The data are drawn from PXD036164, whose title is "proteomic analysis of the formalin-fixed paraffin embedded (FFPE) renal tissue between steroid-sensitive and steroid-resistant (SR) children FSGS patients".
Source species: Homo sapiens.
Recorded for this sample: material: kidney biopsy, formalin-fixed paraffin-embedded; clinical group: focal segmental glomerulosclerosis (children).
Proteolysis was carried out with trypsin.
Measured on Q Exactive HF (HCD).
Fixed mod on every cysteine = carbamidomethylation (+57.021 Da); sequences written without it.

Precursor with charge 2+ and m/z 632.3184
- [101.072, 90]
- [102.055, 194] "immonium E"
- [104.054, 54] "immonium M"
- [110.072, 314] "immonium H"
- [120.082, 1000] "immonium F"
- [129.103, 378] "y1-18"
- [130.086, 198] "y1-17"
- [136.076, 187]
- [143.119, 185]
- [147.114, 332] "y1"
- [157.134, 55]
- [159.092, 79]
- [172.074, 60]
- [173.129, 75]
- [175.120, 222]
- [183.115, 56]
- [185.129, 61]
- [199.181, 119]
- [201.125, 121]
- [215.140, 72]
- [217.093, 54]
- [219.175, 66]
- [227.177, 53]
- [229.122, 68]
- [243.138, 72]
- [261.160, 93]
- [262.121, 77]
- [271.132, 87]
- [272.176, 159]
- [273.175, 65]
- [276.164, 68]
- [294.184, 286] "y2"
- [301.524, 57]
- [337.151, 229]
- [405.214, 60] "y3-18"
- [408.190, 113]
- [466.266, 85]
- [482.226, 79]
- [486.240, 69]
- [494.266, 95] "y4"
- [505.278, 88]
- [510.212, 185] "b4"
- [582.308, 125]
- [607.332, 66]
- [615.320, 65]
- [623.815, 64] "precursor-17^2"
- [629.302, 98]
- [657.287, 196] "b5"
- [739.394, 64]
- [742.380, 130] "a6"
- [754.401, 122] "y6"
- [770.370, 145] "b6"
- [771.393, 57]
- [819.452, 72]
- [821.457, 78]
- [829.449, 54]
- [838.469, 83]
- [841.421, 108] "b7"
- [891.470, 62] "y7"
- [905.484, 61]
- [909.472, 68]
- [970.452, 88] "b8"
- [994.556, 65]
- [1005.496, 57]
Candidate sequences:
#1 [Formyl]-MVNHFIAEFK (prob. 0.85)
#2 something else (prob. 0.15)
Explained intensity: 50%; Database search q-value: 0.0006; Protein match: Heat shock cognate 71 kDa protein (HSPA8, P11142); Species: Homo sapiens; Observed mass: 1262.622 Da